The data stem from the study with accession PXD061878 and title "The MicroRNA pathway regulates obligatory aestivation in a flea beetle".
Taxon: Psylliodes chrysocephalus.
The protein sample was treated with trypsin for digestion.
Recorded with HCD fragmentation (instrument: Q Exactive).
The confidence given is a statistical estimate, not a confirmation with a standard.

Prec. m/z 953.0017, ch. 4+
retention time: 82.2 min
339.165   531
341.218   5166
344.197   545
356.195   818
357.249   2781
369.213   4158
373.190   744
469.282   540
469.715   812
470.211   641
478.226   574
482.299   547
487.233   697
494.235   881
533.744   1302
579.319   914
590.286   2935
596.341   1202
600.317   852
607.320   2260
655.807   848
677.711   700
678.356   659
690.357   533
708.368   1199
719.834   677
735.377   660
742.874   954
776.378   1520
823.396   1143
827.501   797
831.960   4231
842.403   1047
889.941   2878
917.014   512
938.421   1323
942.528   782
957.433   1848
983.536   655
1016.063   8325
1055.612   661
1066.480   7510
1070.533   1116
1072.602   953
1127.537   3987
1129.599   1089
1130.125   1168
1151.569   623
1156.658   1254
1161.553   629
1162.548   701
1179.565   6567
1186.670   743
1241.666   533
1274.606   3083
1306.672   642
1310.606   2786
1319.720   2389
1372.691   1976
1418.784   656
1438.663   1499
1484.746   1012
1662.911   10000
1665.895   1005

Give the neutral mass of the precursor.
It comes to 3807.978 Da, via (m/z − 1.00728) × 4.

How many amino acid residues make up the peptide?
Length: 33 residues.

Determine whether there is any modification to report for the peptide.
No, there is none to report.

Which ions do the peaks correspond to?
357.249: y3
827.501: y7
942.528: y8
1055.612: y9
1156.658: y10
1319.720: y11
1418.784: y12
1662.911: y14
831.960: y14²⁺
917.014: y16²⁺
1016.063: y18²⁺
677.711: y18³⁺
1072.602: y19²⁺
494.235: b4
607.320: b5
708.368: b6
823.396: b7
938.421: b8
469.715: b8²⁺
1066.480: b9
533.744: b9²⁺
1179.565: b10
590.286: b10²⁺
1310.606: b11
655.807: b11²⁺
1438.663: b12
719.834: b12²⁺
776.378: b13²⁺
889.941: b15²⁺
690.357: b6-H2O
1161.553: b10-H2O
1162.548: b10-NH3
1151.569: a10
341.218: int(LNL)
344.197: int(PFV)
356.195: int(QLN)
369.213: int(LPTG)
373.190: int(QIM)
487.233: int(MQLN)

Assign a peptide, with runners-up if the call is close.
HLDQLTDDQIMQLNLPTGIPFVYTLDDNLKPIK
Estimated confidence: secure, 99%

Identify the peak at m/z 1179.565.
m/z 1179.565 is b10: the first 10 residues (HLDQLTDDQI), charge 1+.

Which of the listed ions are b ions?
b4, b5, b6, b7, b8, b9, b10, b11, b12, b13 and b15.

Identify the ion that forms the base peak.
The peak at m/z 1662.911 comes from y14, that is, the last 14 residues (PFVYTLDDNLKPIK), charge 1+.